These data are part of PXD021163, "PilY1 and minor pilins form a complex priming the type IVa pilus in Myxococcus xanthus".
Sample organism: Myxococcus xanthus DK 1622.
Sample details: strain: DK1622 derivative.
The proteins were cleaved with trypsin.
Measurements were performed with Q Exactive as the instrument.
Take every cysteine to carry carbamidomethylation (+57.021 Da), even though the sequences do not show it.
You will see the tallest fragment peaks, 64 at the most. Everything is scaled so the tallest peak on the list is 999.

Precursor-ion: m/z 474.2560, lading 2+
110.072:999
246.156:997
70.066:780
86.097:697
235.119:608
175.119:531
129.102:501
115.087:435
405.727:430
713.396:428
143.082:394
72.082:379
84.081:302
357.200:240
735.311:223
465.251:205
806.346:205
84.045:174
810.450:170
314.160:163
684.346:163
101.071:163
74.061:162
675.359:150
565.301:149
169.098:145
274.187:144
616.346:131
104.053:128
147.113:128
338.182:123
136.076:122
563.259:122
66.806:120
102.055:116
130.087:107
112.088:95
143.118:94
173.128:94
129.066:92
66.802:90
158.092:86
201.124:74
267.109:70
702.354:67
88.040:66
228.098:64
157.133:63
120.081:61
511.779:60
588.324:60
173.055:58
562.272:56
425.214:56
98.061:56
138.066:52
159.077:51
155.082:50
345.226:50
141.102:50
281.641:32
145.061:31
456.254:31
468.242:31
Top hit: HPPALADAR
Match confidence: 99%
PTMs: none
Chemical formula: C41H66N14O12
Theoretical neutral mass: 946.4985 Da
Mass error: -1.1 ppm
Explained intensity: 57%
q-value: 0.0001
Protein match: Conserved domain protein (MXAN_2797, Q1D8K9)
Protein's organism: Myxococcus xanthus
Observed mass: 946.497 Da
Order not fixed by the main ion series: A4-D7
Matched peaks:
110.072:999 <immonium H>
246.156:997 <y2+>
70.066:780 <immonium P>
86.097:697 <immonium L/I>
235.119:608 <b2+>
175.119:531 <y1+>
129.102:501 <?>
115.087:435 <?>
405.727:430 <y8++>
713.396:428 <y7+>
143.082:394 <?>
72.082:379 <?>
84.081:302 <?>
357.200:240 <y7++>
735.311:223 <?>
465.251:205 <p-H2O++>
806.346:205 <?>
84.045:174 <?>
810.450:170 <y8+>
314.160:163 <b3-H2O+>
684.346:163 <b7-H2O+>
101.071:163 <?>
74.061:162 <?>
675.359:150 <?>
565.301:149 <internal-PPALAD>
169.098:145 <internal-PA>
274.187:144 <?>
616.346:131 <y6+>
104.053:128 <?>
147.113:128 <?>
338.182:123 <?>
136.076:122 <?>
563.259:122 <?>
66.806:120 <?>
102.055:116 <?>
130.087:107 <?>
112.088:95 <immonium R-NH3>
143.118:94 <?>
173.128:94 <?>
129.066:92 <?>
66.802:90 <?>
158.092:86 <y1-NH3+>
201.124:74 <?>
267.109:70 <?>
702.354:67 <b7+>
88.040:66 <immonium D>
228.098:64 <?>
157.133:63 <?>
120.081:61 <?>
511.779:60 <?>
588.324:60 <?>
173.055:58 <?>
562.272:56 <?>
425.214:56 <?>
98.061:56 <?>
138.066:52 <?>
159.077:51 <?>
155.082:50 <?>
345.226:50 <?>
141.102:50 <internal-PA-CO>
281.641:32 <?>
145.061:31 <?>
456.254:31 <?>
468.242:31 <internal-PALAD>